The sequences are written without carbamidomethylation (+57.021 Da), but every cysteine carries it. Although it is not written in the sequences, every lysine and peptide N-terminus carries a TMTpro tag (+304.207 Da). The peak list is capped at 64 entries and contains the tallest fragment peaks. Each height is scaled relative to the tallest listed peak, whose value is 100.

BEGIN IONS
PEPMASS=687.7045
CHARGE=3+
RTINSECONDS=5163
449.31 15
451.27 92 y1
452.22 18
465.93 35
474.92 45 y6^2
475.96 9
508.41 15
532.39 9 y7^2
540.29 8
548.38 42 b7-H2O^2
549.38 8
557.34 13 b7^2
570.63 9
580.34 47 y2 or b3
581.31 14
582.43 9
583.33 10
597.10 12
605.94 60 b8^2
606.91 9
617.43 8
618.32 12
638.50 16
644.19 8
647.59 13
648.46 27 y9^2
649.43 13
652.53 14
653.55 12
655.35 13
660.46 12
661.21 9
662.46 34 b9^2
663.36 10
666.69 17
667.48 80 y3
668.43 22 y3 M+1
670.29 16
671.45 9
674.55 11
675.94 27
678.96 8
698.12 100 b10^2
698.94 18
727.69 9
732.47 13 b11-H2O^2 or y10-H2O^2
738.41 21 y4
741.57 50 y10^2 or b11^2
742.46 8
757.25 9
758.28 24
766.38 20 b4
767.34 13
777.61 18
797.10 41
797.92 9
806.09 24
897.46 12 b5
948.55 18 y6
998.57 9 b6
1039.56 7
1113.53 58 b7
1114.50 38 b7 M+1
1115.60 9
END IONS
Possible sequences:
- FGAWMTDPLASEK (99%)
Theoretical neutral mass: 2060.0898 Da
Share of listed intensity explained: 58%
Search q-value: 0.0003
Protein: Noelin-3 (OLFM3, Q96PB7)
Position in protein: 238-250
Taxon: Homo sapiens
Observed mass: 2060.092 Da

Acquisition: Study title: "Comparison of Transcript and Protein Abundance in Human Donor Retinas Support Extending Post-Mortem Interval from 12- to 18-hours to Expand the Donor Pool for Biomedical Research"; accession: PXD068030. The sample analysed here came from Homo sapiens. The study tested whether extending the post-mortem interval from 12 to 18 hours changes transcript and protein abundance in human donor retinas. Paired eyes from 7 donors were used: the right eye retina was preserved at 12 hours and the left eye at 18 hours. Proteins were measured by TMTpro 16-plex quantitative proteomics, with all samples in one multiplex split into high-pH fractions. Sample details: material: retina (macular punch inferior to fovea); mixed in multiplex: post-mortem interval 12 h and 18 h, 7 donors; fraction: high pH fraction 32% acetonitrile. Protease: trypsin. Which instrument and fragmentation? Orbitrap Eclipse and CID. Fragment tolerance: 0.5 m/z.